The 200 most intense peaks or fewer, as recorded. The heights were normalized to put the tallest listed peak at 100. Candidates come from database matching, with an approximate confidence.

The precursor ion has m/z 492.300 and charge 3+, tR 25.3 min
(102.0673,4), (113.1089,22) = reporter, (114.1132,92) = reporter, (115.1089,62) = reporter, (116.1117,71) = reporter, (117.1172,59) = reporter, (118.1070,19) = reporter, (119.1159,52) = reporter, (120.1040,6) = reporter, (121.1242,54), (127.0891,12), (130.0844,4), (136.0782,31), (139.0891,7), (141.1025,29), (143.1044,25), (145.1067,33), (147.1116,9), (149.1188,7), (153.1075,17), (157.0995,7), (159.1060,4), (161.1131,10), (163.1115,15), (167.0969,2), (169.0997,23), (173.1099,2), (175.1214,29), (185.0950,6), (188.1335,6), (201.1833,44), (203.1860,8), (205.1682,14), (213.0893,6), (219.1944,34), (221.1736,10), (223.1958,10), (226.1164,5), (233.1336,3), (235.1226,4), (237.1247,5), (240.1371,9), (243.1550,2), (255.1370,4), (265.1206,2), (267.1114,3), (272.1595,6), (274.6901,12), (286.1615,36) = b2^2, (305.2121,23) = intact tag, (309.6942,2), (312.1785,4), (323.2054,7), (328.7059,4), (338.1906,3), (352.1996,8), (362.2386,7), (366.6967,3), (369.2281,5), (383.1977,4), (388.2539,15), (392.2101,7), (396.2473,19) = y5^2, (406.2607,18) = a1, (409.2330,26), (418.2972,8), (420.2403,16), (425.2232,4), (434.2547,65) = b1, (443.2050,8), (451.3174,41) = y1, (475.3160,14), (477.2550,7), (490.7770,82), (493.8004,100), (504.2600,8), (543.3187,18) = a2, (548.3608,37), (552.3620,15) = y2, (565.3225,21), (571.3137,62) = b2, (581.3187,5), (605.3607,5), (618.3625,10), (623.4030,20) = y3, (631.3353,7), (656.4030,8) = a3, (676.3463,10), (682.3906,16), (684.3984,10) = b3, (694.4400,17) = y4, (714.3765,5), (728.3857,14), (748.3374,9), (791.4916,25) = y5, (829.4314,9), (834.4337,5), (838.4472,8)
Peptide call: (itraq8)-EHIPAATK(itraq8)
Estimated confidence: firm, 99%
Mods: an iTRAQ 8-plex tag on the N-terminus and an iTRAQ 8-plex tag on K8 | Elemental formula: C52[13C]14H111N17[15N]2O18 | Share of listed intensity explained: 43% | Bond coverage: 7 of 7 | Residues the ladder does not order: none

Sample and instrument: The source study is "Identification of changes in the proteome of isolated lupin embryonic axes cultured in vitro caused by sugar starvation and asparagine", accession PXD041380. Organisms in this study: Lupinus albus and Lupinus mutabilis. Cleavage enzyme: trypsin. Spectra from Q Exactive.